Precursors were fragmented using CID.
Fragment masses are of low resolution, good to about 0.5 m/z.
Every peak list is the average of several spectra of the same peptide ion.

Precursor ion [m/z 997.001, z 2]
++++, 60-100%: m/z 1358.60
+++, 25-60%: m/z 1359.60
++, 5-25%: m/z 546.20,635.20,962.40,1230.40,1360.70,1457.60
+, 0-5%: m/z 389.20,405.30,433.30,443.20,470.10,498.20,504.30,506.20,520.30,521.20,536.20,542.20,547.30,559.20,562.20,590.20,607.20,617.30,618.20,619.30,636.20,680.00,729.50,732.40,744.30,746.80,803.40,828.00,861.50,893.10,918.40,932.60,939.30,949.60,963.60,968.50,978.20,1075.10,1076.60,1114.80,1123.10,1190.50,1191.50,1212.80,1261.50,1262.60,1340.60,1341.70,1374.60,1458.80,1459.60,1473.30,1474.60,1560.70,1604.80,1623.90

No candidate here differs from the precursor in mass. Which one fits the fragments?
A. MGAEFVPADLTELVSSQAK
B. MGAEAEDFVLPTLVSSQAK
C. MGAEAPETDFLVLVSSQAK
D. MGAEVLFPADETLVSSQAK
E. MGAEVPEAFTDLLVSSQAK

Chosen: A (MGAEFVPADLTELVSSQAK).

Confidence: 99%
Ions assigned: y5 at 520.30, y6 +V at 619.30, y7 +L at 732.40, y9 +TE at 962.40, y11 +DL at 1190.50, y13 +PA at 1358.60, y14 +V at 1457.60, y15 +F at 1604.80, b5 at 536.20, b6 +V at 635.20, b13 at 1374.60, b15 +VS at 1560.70, b6-H2O at 617.30, a6 at 607.20, y5 isotope at 521.20, b6-H2O isotope at 618.20, b6 isotope at 636.20, y9 isotope at 963.60, y11 isotope at 1191.50, y13 isotope at 1359.60